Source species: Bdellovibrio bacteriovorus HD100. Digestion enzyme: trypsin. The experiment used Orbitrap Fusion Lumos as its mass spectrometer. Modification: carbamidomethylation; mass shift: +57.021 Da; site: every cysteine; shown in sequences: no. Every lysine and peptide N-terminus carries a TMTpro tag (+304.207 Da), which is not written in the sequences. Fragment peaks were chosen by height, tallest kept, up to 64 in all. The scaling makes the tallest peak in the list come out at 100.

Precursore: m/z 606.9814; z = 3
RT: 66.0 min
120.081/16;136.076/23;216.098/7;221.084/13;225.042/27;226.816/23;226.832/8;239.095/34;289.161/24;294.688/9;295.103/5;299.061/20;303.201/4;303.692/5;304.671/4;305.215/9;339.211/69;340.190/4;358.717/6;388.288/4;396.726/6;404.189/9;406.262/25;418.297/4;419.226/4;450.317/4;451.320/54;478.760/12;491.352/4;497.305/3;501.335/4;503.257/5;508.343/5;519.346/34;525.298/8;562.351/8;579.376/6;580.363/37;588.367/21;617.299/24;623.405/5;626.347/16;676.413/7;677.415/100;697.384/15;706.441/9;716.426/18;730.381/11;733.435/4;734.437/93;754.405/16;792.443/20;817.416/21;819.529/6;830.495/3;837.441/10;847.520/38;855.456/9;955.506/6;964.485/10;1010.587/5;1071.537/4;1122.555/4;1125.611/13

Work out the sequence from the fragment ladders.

Taking the precursor at m/z 606.9814 with its charge of 3+, we get a neutral mass of 1817.922 Da.

The y ions, taken from the C-terminus, build up from water plus a proton (19.018):
y? 289.161: +270.143 = a mass that would fit N + R
y? 404.189: +115.028 = D
y? 503.257: +99.068 = V
y? 617.299: +114.042 = N
y? 730.381: +113.082 = L/I
y? 817.416: +87.035 = S
y? 964.485: +147.069 = F
y? 1122.555: +158.070 = a mass that would fit A + S, or G + T
Gap from the last y ion to MH+: 696.37 = residues not identified by this step

b-ion ladder, read starting at the N-terminus, from a single proton (1.007):
b2 525.298: +524.291 = a mass that would fit G + Y, after taking off the terminal +304.21
b3 626.347: +101.049 = T
b4 697.384: +71.037 = A
b5 754.405: +57.021 = G
b6 855.456: +101.051 = T

Reading, N- to C-terminus: [524.291 Da]TAGTFSLNVD[270.143 Da] (unresolved stretches are given as masses). L is written for L/I.

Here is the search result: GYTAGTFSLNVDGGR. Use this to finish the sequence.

524.291 Da is [TMTpro]-GY, whose residues add up to 524.292.
270.143 Da is GGR, whose residues add up to 270.144.
Calculated mass 1817.923 Da; observed 1817.922 Da.

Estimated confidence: 99%
What each peak is: y3 (289.161), y6 (617.299), imm(Y) (136.076), y8 (817.416), imm(F) (120.081), b3 (626.347), b5 (754.405), b4 (697.384), y7 (730.381), y9 (964.485), b6-H2O (837.441), y4 (404.189), b6 (855.456), tag ion (305.215), b2 (525.298), y5 (503.257), b8-H2O (1071.537), y11 (1122.555), a2 (497.305)